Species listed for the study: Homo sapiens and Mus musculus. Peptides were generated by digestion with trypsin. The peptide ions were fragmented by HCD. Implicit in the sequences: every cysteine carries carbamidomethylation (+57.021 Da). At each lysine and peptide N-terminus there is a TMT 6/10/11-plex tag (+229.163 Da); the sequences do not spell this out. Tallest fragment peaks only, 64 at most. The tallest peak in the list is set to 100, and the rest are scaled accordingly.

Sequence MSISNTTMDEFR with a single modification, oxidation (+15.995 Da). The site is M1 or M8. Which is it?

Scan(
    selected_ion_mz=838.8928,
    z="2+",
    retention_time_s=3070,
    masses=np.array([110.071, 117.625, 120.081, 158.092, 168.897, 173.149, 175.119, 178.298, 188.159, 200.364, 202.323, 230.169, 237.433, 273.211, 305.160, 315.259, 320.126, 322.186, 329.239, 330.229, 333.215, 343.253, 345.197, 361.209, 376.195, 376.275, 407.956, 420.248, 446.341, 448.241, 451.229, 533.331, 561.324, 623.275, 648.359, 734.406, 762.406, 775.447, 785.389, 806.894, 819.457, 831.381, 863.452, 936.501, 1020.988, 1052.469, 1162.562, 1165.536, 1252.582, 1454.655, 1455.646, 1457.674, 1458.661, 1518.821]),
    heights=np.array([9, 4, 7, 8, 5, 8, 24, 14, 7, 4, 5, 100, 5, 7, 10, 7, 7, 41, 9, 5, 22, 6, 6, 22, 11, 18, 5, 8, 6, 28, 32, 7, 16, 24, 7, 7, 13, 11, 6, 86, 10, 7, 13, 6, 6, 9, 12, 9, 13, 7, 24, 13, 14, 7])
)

It is on M8, making the peptide MSISNTTM(+15.99)DEFR. It is M8, and not M1, that fits b1 at 361.209, b2 at 448.241 and b3 at 561.324.

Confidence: 0.99
Peak annotations:
  120.081 immonium F
  158.092 y1-NH3
  175.119 y1
  230.169 tag ion
  305.160 y2-NH3
  322.186 y2
  333.215 a1
  361.209 b1
  420.248 a2
  448.241 b2
  451.229 y3
  533.331 a3
  561.324 b3
  648.359 b4
  734.406 a5
  762.406 b5
  806.894 parent-CH4SO 2+
  863.452 b6
  1052.469 y9-CH4SO
  1162.562 b9-CH4SO
  1252.582 y11-CH4SO